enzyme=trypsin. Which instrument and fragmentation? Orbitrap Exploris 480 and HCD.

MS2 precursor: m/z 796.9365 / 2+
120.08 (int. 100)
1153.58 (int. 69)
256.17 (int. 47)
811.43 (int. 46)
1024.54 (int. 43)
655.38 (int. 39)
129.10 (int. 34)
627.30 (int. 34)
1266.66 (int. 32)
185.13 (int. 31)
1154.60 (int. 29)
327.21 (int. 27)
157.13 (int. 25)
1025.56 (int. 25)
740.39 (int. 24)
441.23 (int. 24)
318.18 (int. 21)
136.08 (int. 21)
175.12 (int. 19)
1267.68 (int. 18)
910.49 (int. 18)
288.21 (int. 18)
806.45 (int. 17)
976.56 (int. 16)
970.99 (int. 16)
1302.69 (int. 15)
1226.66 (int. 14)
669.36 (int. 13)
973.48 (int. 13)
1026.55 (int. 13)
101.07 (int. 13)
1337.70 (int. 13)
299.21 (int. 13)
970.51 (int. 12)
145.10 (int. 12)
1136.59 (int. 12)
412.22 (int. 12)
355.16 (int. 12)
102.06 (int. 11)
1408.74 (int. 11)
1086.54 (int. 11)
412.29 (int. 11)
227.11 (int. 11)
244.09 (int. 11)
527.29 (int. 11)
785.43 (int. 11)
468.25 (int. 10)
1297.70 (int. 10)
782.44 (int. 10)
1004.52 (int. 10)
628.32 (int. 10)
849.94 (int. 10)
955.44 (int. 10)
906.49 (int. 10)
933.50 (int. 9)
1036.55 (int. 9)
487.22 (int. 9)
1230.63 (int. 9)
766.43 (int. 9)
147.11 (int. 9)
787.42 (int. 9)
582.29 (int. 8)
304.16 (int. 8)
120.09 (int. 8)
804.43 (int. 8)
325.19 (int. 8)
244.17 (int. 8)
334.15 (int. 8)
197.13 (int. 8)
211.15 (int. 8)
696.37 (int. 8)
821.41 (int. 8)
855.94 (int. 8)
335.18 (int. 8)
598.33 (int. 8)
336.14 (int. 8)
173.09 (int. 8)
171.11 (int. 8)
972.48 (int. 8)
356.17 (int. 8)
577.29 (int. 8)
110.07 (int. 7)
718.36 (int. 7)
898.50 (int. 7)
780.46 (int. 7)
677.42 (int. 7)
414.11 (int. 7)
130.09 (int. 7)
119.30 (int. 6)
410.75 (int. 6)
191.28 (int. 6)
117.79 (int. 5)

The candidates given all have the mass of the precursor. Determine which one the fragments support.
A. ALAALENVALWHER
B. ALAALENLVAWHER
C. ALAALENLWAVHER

It's A: ALAALENVALWHER.

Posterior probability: 99%
Ion assignments: y9 at 1153.58, b3 at 256.17, y6 at 811.43, y8 at 1024.54, y4 at 627.30, y10 at 1266.66, b2 at 185.13, b4 at 327.21, a2 at 157.13, y5 at 740.39, y3 at 441.23, y1 at 175.12, y7 at 910.49, y11^2+ at 669.36, y11 at 1337.70, a4 at 299.21, Imm-E at 102.06, y12 at 1408.74, b8 at 782.44, y2 at 304.16, y9^2+ at 577.29, Imm-H at 110.07